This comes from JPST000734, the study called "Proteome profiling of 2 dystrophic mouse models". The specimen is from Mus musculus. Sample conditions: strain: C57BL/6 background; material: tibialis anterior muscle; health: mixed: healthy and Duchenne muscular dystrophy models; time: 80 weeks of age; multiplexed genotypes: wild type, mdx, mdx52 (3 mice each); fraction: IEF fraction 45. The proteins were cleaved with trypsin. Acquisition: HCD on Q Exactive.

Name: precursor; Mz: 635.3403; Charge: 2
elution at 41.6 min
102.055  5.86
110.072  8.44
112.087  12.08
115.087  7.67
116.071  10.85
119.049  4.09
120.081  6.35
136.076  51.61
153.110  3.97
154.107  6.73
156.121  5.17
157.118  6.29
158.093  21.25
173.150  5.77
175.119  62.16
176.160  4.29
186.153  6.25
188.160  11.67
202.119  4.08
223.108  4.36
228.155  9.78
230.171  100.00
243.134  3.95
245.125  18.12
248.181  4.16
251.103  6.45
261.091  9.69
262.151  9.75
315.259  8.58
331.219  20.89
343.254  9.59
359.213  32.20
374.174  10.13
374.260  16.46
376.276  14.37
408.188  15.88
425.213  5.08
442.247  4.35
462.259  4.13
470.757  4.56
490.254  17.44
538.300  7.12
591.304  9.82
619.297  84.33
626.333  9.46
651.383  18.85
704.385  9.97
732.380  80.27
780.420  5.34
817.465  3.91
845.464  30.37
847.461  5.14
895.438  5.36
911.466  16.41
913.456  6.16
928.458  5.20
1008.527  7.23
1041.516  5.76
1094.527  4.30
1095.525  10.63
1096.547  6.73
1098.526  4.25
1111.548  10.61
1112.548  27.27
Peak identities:
- 230.171: tag ion
- 619.297: b3
- 732.380: b4
- 175.119: y1
- 136.076: Imm-Y
- 359.213: b1
- 845.464: b5
- 158.093: y1-NH3
- 331.219: a1
- 651.383: y5
- 245.125: y2-NH3
- 490.254: b2
- 911.466: y7
- 408.188: y3-NH3
- 112.087: Imm-R-NH3
- 374.174: int(MEL)
- 704.385: a4
- 591.304: a3
- 262.151: y2
- 261.091: int(ME)
- 626.333: precursor-H2O++
- 1008.527: b6
- 538.300: y4
- 251.103: int(YS)
- 102.055: Imm-E
- 780.420: y6
- 425.213: y3
- 223.108: int(YS-CO)
- 462.259: a2
- 243.134: int(EL)
- 817.465: a5
Call: (tmt)-EMELIYSR, 99%
PTMs: a TMT 6/10/11-plex tag on the N-terminus
Chemical formula: C53[13C]4H93N12[15N]O17S
Source protein: Major vault protein (Mvp, Q9EQK5)